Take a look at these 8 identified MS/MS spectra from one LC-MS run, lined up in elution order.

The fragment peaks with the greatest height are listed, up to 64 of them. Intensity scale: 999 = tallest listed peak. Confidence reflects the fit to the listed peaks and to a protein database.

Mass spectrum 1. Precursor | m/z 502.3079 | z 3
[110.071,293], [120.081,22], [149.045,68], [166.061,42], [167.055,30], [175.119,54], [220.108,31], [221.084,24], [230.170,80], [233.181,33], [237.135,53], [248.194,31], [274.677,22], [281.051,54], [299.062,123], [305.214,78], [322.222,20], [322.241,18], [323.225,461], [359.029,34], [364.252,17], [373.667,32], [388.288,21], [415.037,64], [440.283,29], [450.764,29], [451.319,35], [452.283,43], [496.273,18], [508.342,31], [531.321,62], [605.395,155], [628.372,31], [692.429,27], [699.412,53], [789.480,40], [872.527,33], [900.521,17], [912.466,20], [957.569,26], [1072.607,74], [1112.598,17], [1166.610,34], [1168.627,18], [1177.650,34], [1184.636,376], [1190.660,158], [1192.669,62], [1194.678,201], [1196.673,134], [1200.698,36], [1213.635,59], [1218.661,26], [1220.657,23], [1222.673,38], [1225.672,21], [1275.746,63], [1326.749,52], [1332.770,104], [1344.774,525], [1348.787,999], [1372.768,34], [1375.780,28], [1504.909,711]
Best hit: [+304.2071]-SRPAPSPGK[+304.2071] [0.90]
Modified residues: a TMTpro tag on the N-terminus and a TMTpro tag on K9; Formula: C54[13C]14H115N15[15N]4O18; Measured neutral mass: 1503.902 Da
Identified fragments:
[110.071,293] ?, [120.081,22] ?, [149.045,68] ?, [166.061,42] ?, [167.055,30] ?, [175.119,54] ?, [220.108,31] ?, [221.084,24] ?, [230.170,80] ?, [233.181,33] ?, [237.135,53] ?, [248.194,31] ?, [274.677,22] b2 2+, [281.051,54] ?, [299.062,123] ?, [305.214,78] tag ion, [322.222,20] ?, [322.241,18] ?, [323.225,461] ?, [359.029,34] ?, [364.252,17] a1, [373.667,32] ?, [388.288,21] ?, [415.037,64] ?, [440.283,29] ?, [450.764,29] b6 2+, [451.319,35] y1, [452.283,43] ?, [496.273,18] ?, [508.342,31] y2, [531.321,62] b2-NH3, [605.395,155] y3, [628.372,31] b3-NH3, [692.429,27] y4, [699.412,53] b4-NH3, [789.480,40] y5, [872.527,33] a6, [900.521,17] b6, [912.466,20] ?, [957.569,26] y7, [1072.607,74] ?, [1112.598,17] ?, [1166.610,34] ?, [1168.627,18] ?, [1177.650,34] ?, [1184.636,376] ?, [1190.660,158] ?, [1192.669,62] ?, [1194.678,201] ?, [1196.673,134] ?, [1200.698,36] ?, [1213.635,59] ?, [1218.661,26] ?, [1220.657,23] ?, [1222.673,38] ?, [1225.672,21] ?, [1275.746,63] ?, [1326.749,52] ?, [1332.770,104] ?, [1344.774,525] ?, [1348.787,999] ?, [1372.768,34] ?, [1375.780,28] ?, [1504.909,711] prec

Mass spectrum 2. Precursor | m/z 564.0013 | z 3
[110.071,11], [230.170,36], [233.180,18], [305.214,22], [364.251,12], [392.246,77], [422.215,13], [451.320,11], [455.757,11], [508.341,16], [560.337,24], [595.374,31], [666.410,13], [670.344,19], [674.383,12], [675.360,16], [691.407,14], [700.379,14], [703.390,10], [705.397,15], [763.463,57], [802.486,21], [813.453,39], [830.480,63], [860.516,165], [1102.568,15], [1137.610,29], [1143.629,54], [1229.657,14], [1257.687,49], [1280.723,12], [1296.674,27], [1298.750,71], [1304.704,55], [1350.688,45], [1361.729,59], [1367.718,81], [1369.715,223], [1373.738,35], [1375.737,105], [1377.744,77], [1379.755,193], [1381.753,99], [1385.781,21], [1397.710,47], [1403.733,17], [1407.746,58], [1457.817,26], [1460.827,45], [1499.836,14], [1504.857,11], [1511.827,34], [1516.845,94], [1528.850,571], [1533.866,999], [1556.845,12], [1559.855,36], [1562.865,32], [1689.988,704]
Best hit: [+304.2071]-SPANRPPASGK[+304.2071] [0.90]
Modified residues: a TMTpro tag on the N-terminus and a TMTpro tag on K11; Formula: C61[13C]14H126N18[15N]4O21; Measured neutral mass: 1688.982 Da
Identified fragments:
[110.071,11] ?, [230.170,36] ?, [233.180,18] ?, [305.214,22] tag ion, [364.251,12] a1, [392.246,77] b1, [422.215,13] ?, [451.320,11] y1, [455.757,11] b6-NH3 2+, [508.341,16] y2, [560.337,24] b3, [595.374,31] y3, [666.410,13] y4, [670.344,19] ?, [674.383,12] b4, [675.360,16] ?, [691.407,14] ?, [700.379,14] ?, [703.390,10] ?, [705.397,15] ?, [763.463,57] y5, [802.486,21] a5, [813.453,39] b5-NH3, [830.480,63] b5, [860.516,165] y6, [1102.568,15] ?, [1137.610,29] ?, [1143.629,54] ?, [1229.657,14] ?, [1257.687,49] ?, [1280.723,12] ?, [1296.674,27] ?, [1298.750,71] y10, [1304.704,55] ?, [1350.688,45] ?, [1361.729,59] ?, [1367.718,81] ?, [1369.715,223] ?, [1373.738,35] ?, [1375.737,105] ?, [1377.744,77] ?, [1379.755,193] ?, [1381.753,99] ?, [1385.781,21] ?, [1397.710,47] ?, [1403.733,17] ?, [1407.746,58] ?, [1457.817,26] ?, [1460.827,45] ?, [1499.836,14] ?, [1504.857,11] ?, [1511.827,34] ?, [1516.845,94] ?, [1528.850,571] ?, [1533.866,999] ?, [1556.845,12] ?, [1559.855,36] ?, [1562.865,32] ?, [1689.988,704] prec

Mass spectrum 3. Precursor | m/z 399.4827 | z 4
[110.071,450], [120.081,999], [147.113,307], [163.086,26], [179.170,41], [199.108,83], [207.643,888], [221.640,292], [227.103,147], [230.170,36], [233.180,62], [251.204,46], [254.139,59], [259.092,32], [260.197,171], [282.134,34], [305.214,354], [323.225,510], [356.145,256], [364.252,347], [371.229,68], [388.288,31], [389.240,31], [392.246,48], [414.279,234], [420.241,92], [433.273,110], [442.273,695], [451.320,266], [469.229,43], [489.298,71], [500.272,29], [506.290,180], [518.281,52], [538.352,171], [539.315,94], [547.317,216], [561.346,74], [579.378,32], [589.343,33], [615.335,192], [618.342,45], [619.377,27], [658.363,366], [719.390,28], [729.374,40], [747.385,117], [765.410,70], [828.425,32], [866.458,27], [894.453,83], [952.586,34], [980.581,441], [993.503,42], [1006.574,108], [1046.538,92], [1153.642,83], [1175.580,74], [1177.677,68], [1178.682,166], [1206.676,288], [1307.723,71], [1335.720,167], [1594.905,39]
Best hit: [+304.2071]-HFSPEELK[+304.2071] [0.85]
Modified residues: a TMTpro tag on the N-terminus and a TMTpro tag on K8; Formula: C61[13C]14H117N13[15N]4O20; Measured neutral mass: 1593.902 Da
Identified fragments:
[110.071,450] H immonium, [120.081,999] F immonium, [147.113,307] ?, [163.086,26] ?, [179.170,41] ?, [199.108,83] ?, [207.643,888] ?, [221.640,292] b1 2+, [227.103,147] ?, [230.170,36] ?, [233.180,62] ?, [251.204,46] ?, [254.139,59] ?, [259.092,32] ?, [260.197,171] ?, [282.134,34] ?, [305.214,354] tag ion, [323.225,510] ?, [356.145,256] internal PEE, [364.252,347] ?, [371.229,68] ?, [388.288,31] ?, [389.240,31] ?, [392.246,48] ?, [414.279,234] a1, [420.241,92] ?, [433.273,110] ?, [442.273,695] b1, [451.320,266] y1, [469.229,43] internal PEEL, [489.298,71] ?, [500.272,29] ?, [506.290,180] ?, [518.281,52] ?, [538.352,171] ?, [539.315,94] ?, [547.317,216] ?, [561.346,74] a2, [579.378,32] ?, [589.343,33] b2, [615.335,192] ?, [618.342,45] ?, [619.377,27] ?, [658.363,366] b3-H2O, [719.390,28] ?, [729.374,40] ?, [747.385,117] ?, [765.410,70] ?, [828.425,32] ?, [866.458,27] ?, [894.453,83] ?, [952.586,34] ?, [980.581,441] ?, [993.503,42] ?, [1006.574,108] y6, [1046.538,92] ?, [1153.642,83] y7, [1175.580,74] ?, [1177.677,68] ?, [1178.682,166] ?, [1206.676,288] ?, [1307.723,71] ?, [1335.720,167] ?, [1594.905,39] prec

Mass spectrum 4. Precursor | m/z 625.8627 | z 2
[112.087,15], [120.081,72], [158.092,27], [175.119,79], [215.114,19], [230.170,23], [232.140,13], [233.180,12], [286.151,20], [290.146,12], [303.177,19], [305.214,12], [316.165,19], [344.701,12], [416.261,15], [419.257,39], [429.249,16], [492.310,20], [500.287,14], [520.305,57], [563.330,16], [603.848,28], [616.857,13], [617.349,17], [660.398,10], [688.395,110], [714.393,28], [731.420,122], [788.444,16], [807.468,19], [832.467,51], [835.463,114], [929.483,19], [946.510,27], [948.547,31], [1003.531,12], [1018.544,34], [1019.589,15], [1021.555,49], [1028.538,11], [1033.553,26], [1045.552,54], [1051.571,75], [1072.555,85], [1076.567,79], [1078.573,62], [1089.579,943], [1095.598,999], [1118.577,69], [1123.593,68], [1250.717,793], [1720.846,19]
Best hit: [+304.2071]-NTPAFLAGR [0.99]
Modified residues: a TMTpro tag on the N-terminus; Formula: C50[13C]7H92N14[15N]2O15; Measured neutral mass: 1249.711 Da
Identified fragments:
[112.087,15] R-NH3 immonium, [120.081,72] F immonium, [158.092,27] y1-NH3, [175.119,79] y1, [215.114,19] y2-NH3, [230.170,23] ?, [232.140,13] y2, [233.180,12] ?, [286.151,20] y3-NH3, [290.146,12] ?, [303.177,19] y3, [305.214,12] tag ion, [316.165,19] ?, [344.701,12] ?, [416.261,15] y4, [419.257,39] b1, [429.249,16] ?, [492.310,20] a2, [500.287,14] ?, [520.305,57] b2, [563.330,16] y5, [603.848,28] ?, [616.857,13] prec-H2O 2+, [617.349,17] ?, [660.398,10] a4, [688.395,110] b4, [714.393,28] y7-NH3, [731.420,122] y7, [788.444,16] ?, [807.468,19] a5, [832.467,51] y8, [835.463,114] b5, [929.483,19] ?, [946.510,27] ?, [948.547,31] b6, [1003.531,12] ?, [1018.544,34] ?, [1019.589,15] b7, [1021.555,49] ?, [1028.538,11] ?, [1033.553,26] ?, [1045.552,54] ?, [1051.571,75] ?, [1072.555,85] ?, [1076.567,79] ?, [1078.573,62] ?, [1089.579,943] ?, [1095.598,999] ?, [1118.577,69] ?, [1123.593,68] ?, [1250.717,793] prec, [1720.846,19] ?

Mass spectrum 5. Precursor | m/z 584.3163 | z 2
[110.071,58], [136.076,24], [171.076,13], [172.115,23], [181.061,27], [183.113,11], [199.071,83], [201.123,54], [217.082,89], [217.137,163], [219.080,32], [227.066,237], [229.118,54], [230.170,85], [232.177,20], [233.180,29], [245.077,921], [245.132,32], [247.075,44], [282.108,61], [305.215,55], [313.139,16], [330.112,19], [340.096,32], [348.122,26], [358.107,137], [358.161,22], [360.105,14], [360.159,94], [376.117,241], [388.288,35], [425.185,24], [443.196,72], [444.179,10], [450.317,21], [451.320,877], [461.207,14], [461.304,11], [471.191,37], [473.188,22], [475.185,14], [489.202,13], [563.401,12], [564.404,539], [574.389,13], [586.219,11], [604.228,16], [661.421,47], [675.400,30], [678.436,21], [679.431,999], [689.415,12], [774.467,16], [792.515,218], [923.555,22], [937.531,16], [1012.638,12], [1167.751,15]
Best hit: [+42.0106]-M[+15.9949]EGVELK[+304.2071] [0.95]
Modified residues: acetylation on the N-terminus, oxidation on M1 and a TMTpro tag on K7; Formula: C44[13C]7H87N9[15N]2O17S; Measured neutral mass: 1166.618 Da
Identified fragments:
[110.071,58] ?, [136.076,24] ?, [171.076,13] ?, [172.115,23] ?, [181.061,27] ?, [183.113,11] ?, [199.071,83] ?, [201.123,54] ?, [217.082,89] ?, [217.137,163] ?, [219.080,32] ?, [227.066,237] ?, [229.118,54] ?, [230.170,85] ?, [232.177,20] ?, [233.180,29] ?, [245.077,921] ?, [245.132,32] ?, [247.075,44] ?, [282.108,61] ?, [305.215,55] tag ion, [313.139,16] ?, [330.112,19] ?, [340.096,32] ?, [348.122,26] a3, [358.107,137] b3-H2O, [358.161,22] ?, [360.105,14] ?, [360.159,94] ?, [376.117,241] b3, [388.288,35] ?, [425.185,24] ?, [443.196,72] ?, [444.179,10] ?, [450.317,21] ?, [451.320,877] y1, [461.207,14] ?, [461.304,11] ?, [471.191,37] ?, [473.188,22] ?, [475.185,14] b4, [489.202,13] ?, [563.401,12] ?, [564.404,539] y2, [574.389,13] ?, [586.219,11] b5-H2O, [604.228,16] b5, [661.421,47] ?, [675.400,30] ?, [678.436,21] ?, [679.431,999] ?, [689.415,12] ?, [774.467,16] ?, [792.515,218] y4, [923.555,22] ?, [937.531,16] ?, [1012.638,12] ?, [1167.751,15] ?

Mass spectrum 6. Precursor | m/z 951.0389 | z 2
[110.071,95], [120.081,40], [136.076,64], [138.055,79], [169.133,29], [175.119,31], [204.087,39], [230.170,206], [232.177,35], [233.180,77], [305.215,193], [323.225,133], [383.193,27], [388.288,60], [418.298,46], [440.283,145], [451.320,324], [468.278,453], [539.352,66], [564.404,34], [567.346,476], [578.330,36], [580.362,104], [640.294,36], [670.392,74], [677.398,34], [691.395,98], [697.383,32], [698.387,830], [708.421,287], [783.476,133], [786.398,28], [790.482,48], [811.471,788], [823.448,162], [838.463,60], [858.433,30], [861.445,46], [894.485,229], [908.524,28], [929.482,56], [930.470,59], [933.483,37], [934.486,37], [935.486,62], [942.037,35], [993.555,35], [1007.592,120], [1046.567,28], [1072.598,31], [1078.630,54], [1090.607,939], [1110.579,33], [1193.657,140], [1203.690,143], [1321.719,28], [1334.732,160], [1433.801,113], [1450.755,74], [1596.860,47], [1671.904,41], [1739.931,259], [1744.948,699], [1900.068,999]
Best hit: [+304.2071]-YVMLPVADQEK[+304.2071] [0.99]
Modified residues: a TMTpro tag on the N-terminus and a TMTpro tag on K11; Formula: C74[13C]14H143N15[15N]4O24S; Measured neutral mass: 1900.063 Da
Identified fragments:
[110.071,95] ?, [120.081,40] ?, [136.076,64] Y immonium, [138.055,79] ?, [169.133,29] ?, [175.119,31] ?, [204.087,39] ?, [230.170,206] ?, [232.177,35] ?, [233.180,77] ?, [305.215,193] tag ion, [323.225,133] ?, [383.193,27] internal PVAD, [388.288,60] ?, [418.298,46] ?, [440.283,145] a1, [451.320,324] y1, [468.278,453] b1, [539.352,66] a2, [564.404,34] ?, [567.346,476] b2, [578.330,36] ?, [580.362,104] y2, [640.294,36] internal PVADQE, [670.392,74] a3, [677.398,34] ?, [691.395,98] y3-NH3, [697.383,32] ?, [698.387,830] b3, [708.421,287] y3, [783.476,133] a4, [786.398,28] ?, [790.482,48] ?, [811.471,788] b4, [823.448,162] y4, [838.463,60] ?, [858.433,30] ?, [861.445,46] ?, [894.485,229] y5, [908.524,28] b5, [929.482,56] ?, [930.470,59] ?, [933.483,37] ?, [934.486,37] ?, [935.486,62] ?, [942.037,35] prec-H2O 2+, [993.555,35] y6, [1007.592,120] b6, [1046.567,28] ?, [1072.598,31] y7-H2O, [1078.630,54] b7, [1090.607,939] y7, [1110.579,33] ?, [1193.657,140] b8, [1203.690,143] y8, [1321.719,28] b9, [1334.732,160] y9, [1433.801,113] y10, [1450.755,74] b10, [1596.860,47] ?, [1671.904,41] ?, [1739.931,259] ?, [1744.948,699] ?, [1900.068,999] ?

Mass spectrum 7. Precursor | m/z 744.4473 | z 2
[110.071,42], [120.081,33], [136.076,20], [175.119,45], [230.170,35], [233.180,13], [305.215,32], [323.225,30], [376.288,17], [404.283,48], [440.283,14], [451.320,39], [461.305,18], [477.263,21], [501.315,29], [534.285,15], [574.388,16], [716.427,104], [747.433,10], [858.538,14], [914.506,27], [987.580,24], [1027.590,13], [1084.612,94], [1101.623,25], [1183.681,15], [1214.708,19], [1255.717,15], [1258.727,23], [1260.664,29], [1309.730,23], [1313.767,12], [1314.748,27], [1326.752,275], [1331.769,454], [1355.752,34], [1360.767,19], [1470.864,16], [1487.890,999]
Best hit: [+304.2071]-VGLGNLENIVR [0.90]
Modified residues: a TMTpro tag on the N-terminus; Formula: C59[13C]7H115N17[15N]2O19; Measured neutral mass: 1486.880 Da
Identified fragments:
[110.071,42] ?, [120.081,33] ?, [136.076,20] ?, [175.119,45] y1, [230.170,35] ?, [233.180,13] ?, [305.215,32] tag ion, [323.225,30] ?, [376.288,17] a1, [404.283,48] b1, [440.283,14] ?, [451.320,39] ?, [461.305,18] b2, [477.263,21] ?, [501.315,29] y4, [534.285,15] ?, [574.388,16] b3, [716.427,104] ?, [747.433,10] ?, [858.538,14] b6, [914.506,27] y8, [987.580,24] b7, [1027.590,13] y9, [1084.612,94] y10, [1101.623,25] b8, [1183.681,15] ?, [1214.708,19] b9, [1255.717,15] ?, [1258.727,23] ?, [1260.664,29] ?, [1309.730,23] ?, [1313.767,12] b10, [1314.748,27] ?, [1326.752,275] ?, [1331.769,454] ?, [1355.752,34] ?, [1360.767,19] ?, [1470.864,16] ?, [1487.890,999] prec

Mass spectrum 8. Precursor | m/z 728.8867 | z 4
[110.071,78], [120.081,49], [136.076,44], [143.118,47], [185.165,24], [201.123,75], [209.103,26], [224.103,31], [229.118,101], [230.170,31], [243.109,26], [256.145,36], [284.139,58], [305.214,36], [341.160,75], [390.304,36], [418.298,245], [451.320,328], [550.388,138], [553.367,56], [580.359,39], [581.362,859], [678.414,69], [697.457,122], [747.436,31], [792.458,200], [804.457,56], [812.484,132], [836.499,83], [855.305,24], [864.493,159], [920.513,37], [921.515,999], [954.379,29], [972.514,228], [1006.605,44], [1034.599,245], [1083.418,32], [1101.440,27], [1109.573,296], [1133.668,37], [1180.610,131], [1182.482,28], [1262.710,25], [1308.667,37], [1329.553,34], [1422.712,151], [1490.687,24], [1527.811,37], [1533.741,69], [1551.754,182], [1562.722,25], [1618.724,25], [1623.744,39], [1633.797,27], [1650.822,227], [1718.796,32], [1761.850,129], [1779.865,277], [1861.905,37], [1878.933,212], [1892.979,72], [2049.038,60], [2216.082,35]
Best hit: [+304.2071]-LYPWGIVEVENQAHC[+57.0215]DFVK[+304.2071] [0.99]
Modified residues: a TMTpro tag on the N-terminus, carbamidomethylation on C15 and a TMTpro tag on K19; Formula: C122[13C]14H204N28[15N]4O36S; Measured neutral mass: 2911.518 Da
Identified fragments:
[110.071,78] H immonium, [120.081,49] F immonium, [136.076,44] Y immonium, [143.118,47] ?, [185.165,24] ?, [201.123,75] internal VE-CO, [209.103,26] internal AH, [224.103,31] ?, [229.118,101] internal VE, [230.170,31] ?, [243.109,26] internal NQ, [256.145,36] internal PW-CO, [284.139,58] internal PW, [305.214,36] tag ion, [341.160,75] internal PWG, [390.304,36] a1, [418.298,245] b1, [451.320,328] y1, [550.388,138] y2, [553.367,56] a2, [580.359,39] ?, [581.362,859] b2, [678.414,69] b3, [697.457,122] y3, [747.436,31] ?, [792.458,200] ?, [804.457,56] ?, [812.484,132] y4, [836.499,83] a4, [855.305,24] ?, [864.493,159] b4, [920.513,37] ?, [921.515,999] b5, [954.379,29] ?, [972.514,228] y5, [1006.605,44] a6, [1034.599,245] b6, [1083.418,32] ?, [1101.440,27] ?, [1109.573,296] y6, [1133.668,37] b7, [1180.610,131] y7, [1182.482,28] ?, [1262.710,25] b8, [1308.667,37] y8, [1329.553,34] ?, [1422.712,151] y9, [1490.687,24] ?, [1527.811,37] ?, [1533.741,69] y10-H2O, [1551.754,182] y10, [1562.722,25] ?, [1618.724,25] ?, [1623.744,39] ?, [1633.797,27] y11-NH3, [1650.822,227] y11, [1718.796,32] ?, [1761.850,129] y12-H2O, [1779.865,277] y12, [1861.905,37] y13-NH3, [1878.933,212] y13, [1892.979,72] ?, [2049.038,60] y15, [2216.082,35] b16

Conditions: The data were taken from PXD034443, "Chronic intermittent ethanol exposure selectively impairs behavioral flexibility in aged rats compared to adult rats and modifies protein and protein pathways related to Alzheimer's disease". Source organism: Rattus norvegicus. Sample conditions: material: hippocampus; time: young adult (8 weeks old at start); tmt mix: ethanol gavage and water gavage rats; fraction: 8. Digestion protease: trypsin. Tandem mass spectra were obtained on Q Exactive HF.